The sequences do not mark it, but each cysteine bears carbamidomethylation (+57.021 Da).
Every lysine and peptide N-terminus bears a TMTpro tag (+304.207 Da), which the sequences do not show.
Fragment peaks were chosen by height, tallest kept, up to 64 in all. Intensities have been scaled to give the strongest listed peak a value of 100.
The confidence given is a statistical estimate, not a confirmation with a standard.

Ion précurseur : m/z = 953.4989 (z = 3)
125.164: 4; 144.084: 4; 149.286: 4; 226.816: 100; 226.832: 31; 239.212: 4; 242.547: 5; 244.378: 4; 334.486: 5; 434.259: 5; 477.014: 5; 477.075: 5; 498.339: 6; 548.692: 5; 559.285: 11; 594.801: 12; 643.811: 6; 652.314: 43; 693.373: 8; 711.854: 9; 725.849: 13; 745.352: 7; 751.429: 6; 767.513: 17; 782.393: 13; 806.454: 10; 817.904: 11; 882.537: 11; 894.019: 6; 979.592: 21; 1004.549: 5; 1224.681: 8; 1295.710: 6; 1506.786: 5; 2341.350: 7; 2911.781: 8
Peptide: EFGINHDADFLAMNPN[Deamidated]GLVPLLR (firm)
Modifications: deamidation on N16
Chemical formula: C123[13C]7H201N31[15N]2O37S
Calculated monoisotopic mass: 2857.4757 Da
Mass error: -0.3 ppm
Explained intensity: 42%
Bond coverage: 12 of 22
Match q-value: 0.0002
Order not shown by the fragments: F2-I4, N5-D7, M13-N14, G17-V19, P20-R23
Fragment ions:
ion	m/z
b1+	434.259
y4+	498.339
b7++	559.285
b8++	594.801
b9++	652.314
b10++	725.849
b4+	751.429
y7+	767.513
b11++	782.393
b12++	817.904
y8+	882.537
y9+	979.592
y11+	1224.681
y12+	1295.710

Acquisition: Protease for the digest: trypsin. Instrument | Orbitrap Fusion Lumos.